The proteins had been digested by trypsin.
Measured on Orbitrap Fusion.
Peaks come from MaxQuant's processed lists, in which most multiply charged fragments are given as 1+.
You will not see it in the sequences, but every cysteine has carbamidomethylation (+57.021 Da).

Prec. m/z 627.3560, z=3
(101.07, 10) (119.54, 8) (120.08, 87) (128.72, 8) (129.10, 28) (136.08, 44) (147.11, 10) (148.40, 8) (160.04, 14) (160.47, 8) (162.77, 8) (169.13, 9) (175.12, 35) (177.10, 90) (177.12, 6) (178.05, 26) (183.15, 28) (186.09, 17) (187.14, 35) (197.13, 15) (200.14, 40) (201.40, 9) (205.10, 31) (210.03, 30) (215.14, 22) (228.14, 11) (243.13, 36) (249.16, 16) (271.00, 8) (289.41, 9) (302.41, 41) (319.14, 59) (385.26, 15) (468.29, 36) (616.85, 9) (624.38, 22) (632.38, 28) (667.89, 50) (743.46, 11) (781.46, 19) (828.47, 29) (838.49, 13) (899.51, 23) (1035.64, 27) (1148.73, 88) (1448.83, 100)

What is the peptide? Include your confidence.
GFNLNADLGPGIGLRPLR (99%)

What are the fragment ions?
175.12 y1, 385.26 y3, 1035.64 y10, 1148.73 y11, 632.38 y12^2, 667.89 y13^2, 1448.83 y14, 781.46 y15^2, 838.49 y16^2, 205.10 b2, 319.14 b3, 177.10 a2, 186.09 int. NA, 200.14 int. NL-CO, 228.14 int. NL, 120.08 immonium F

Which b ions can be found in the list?
b2 and b3.

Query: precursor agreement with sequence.
Theory gives m/z 627.3549; the error is then +1.8 ppm.